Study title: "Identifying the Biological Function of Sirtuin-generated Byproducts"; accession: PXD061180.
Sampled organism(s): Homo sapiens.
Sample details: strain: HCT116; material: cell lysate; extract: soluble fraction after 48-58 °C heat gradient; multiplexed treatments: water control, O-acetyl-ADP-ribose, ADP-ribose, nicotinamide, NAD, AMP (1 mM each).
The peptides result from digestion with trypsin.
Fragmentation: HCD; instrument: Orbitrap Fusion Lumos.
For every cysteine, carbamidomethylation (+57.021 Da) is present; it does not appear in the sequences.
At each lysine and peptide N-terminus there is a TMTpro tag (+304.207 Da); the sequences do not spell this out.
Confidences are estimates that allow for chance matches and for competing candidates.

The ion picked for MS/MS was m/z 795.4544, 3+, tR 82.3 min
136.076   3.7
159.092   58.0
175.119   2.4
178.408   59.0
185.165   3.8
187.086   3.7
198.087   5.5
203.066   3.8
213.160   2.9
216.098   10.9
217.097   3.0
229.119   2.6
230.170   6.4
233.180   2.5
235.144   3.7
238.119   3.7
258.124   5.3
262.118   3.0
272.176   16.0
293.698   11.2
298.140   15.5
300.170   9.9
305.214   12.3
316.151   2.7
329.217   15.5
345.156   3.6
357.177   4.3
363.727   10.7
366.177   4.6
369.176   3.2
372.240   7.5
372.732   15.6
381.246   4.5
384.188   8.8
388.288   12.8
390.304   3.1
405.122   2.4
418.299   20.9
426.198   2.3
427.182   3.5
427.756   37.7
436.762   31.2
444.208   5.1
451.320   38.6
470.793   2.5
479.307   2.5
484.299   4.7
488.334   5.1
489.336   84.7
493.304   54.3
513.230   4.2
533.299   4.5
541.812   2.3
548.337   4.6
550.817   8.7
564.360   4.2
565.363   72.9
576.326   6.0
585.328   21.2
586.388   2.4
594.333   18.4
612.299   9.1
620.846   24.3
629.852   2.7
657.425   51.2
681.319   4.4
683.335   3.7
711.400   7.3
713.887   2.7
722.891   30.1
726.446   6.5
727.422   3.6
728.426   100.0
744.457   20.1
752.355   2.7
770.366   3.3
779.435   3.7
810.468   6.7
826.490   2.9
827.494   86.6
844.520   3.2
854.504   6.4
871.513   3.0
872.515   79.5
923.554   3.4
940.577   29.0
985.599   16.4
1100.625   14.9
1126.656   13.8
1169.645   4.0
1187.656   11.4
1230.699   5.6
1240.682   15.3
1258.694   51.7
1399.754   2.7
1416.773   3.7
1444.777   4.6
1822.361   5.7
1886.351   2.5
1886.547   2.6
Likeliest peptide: IAPASQIDSAWIVYNK (prob. 99%)
Mods: only the fixed ones; Elemental formula: C98[13C]14H176N22[15N]4O30; Theoretical neutral mass: 2383.3397 Da; Matched intensity: 66%; Bonds covered: 15 of 15; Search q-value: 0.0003; From protein: Anaphase-promoting complex subunit 1 (ANAPC1, Q9H1A4); Observed mass: 2383.341 Da
Interpreted peaks: 451.320 y1 +K, 565.363 y2 +N, 728.426 y3 +Y, 827.494 y4 +V, 940.577 y5 +I, 470.793 y5++, 1126.656 y6 +W, 1399.754 y9 +DSA, 418.299 b1 +I, 489.336 b2 +A, 586.388 b3 +P, 657.425 b4 +A, 744.457 b5 +S, 872.515 b6 +Q, 985.599 b7 +I, 1100.625 b8 +D, 1187.656 b9 +S, 1258.694 b10 +A, 1444.777 b11 +W, 548.337 y2-NH3, 711.400 y3-NH3, 810.468 y4-NH3, 923.554 y5-NH3, 726.446 b5-H2O, 854.504 b6-H2O, 1169.645 b9-H2O, 1240.682 b10-H2O, 390.304 a1, 844.520 a6, 1230.699 a10, 1416.773 a11, 185.165 int. IV-CO, 198.087 int. SQ-H2O, 203.066 int. DS, 213.160 int. IV, 216.098 int. SQ, 229.119 int. ID, 258.124 int. AW, 272.176 int. WI-CO, 298.140 int. IDS-H2O, 300.170 int. WI, 316.151 int. IDS, 345.156 int. SAW, 357.177 int. QID, 384.188 int. PASQ, 444.208 int. SQID, 612.299 int. PASQID, 136.076 immonium Y, 159.092 immonium W, 305.214 tag ion